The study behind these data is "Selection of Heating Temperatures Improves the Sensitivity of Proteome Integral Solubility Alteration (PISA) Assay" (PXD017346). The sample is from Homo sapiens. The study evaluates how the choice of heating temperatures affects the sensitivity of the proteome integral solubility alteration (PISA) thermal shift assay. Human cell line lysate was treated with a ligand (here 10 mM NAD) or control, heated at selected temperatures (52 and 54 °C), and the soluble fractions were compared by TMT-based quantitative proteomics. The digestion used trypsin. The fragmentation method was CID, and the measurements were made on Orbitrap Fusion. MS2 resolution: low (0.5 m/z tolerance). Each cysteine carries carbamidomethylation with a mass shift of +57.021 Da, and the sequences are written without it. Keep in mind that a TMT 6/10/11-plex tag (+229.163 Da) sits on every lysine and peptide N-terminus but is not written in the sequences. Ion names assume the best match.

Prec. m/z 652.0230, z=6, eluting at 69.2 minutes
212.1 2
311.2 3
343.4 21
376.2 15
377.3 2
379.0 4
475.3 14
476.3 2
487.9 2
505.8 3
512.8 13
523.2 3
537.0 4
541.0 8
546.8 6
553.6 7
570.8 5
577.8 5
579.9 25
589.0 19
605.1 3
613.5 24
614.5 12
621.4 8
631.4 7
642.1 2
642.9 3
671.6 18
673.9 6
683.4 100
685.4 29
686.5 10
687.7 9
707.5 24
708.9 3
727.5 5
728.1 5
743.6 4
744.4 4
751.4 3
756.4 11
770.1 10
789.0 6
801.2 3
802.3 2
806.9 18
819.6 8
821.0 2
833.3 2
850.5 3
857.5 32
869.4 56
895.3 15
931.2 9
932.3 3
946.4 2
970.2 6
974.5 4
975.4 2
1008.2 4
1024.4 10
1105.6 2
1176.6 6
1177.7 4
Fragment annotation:
m/z 376.2: y1
m/z 475.3: y2
m/z 685.4: y4
m/z 343.4: y4^2
m/z 756.4: y5
m/z 727.5: y12^2
m/z 931.2: y15^2
m/z 819.6: b13^2
m/z 974.5: b16^2
m/z 1024.4: b17^2
m/z 683.4: b17^3
m/z 770.1: b19^3
m/z 857.5: b21^3
m/z 613.5: b9^2 or y10^2
m/z 869.4: b14^2 or y6-H2O
m/z 377.3: y1 isotope
m/z 476.3: y2 isotope
m/z 686.5: y4 isotope
Sequences that fit:
1) QGPPHINHDDPSLVPNVPYFDLPAGLMAPLVK [90%]
Molecular formula: C175[13C]8H282N42[15N]2O48S
Precursor error: +0.9 ppm
Explained intensity: 55%
Bonds covered: 10 of 31
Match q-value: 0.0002
Precursor neutral mass: 3906.094 Da
Residues the ladder does not order: Q1-L13, V14-N16, P18-Y19, L22-M27, P29-L30